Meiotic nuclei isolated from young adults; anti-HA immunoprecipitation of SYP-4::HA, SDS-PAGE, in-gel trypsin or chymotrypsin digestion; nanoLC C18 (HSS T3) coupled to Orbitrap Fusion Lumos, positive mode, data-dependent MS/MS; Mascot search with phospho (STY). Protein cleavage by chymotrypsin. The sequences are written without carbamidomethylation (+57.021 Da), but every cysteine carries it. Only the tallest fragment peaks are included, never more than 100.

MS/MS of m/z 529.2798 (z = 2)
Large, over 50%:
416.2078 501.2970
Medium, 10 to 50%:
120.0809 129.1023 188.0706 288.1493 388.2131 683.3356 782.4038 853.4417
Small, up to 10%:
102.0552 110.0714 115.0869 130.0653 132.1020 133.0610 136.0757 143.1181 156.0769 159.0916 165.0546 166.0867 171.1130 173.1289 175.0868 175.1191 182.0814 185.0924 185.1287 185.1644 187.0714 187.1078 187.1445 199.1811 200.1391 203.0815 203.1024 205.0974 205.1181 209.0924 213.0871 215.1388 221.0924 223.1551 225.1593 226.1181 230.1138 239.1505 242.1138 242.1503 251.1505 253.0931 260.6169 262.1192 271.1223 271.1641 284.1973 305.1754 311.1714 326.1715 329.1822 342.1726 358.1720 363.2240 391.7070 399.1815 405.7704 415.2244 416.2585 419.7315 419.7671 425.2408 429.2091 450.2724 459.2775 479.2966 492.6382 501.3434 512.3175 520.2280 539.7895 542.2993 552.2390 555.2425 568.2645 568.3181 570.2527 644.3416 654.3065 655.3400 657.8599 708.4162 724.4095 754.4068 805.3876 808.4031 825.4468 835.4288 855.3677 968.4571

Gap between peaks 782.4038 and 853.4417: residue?
The spacing of 71.0379 matches alanine (A), whose residue mass is 71.0371.

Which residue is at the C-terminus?
The residue is serine (S).

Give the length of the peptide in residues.
11 residues in total.

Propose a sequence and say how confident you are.
KGGDPDIVAVS
Reliability: 0.99
Other possibilities: none

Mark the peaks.
y2: 205.1181
b4: 358.1720
b6: 570.2527
b7: 683.3356
b7^2: 342.1726
b8: 782.4038
b8^2: 391.7070
b9: 853.4417
y2-H2O: 187.1078
b3-NH3: 226.1181
b6-H2O: 552.2390
b9-H2O: 835.4288
a7: 655.3400
a8: 754.4068
a9: 825.4468
int IVA: 284.1973
int PDI: 326.1715
int PDIV: 425.2408

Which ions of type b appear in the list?
b4, b6, b7, b8 and b9.

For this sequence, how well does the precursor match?
Taking 529.2798 as the calculated m/z, the error equals -0.1 ppm.

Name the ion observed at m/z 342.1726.
Identity of m/z 342.1726: b7^2 - the first 7 residues (KGGDPDI), charge 2+.

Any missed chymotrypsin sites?
None were missed.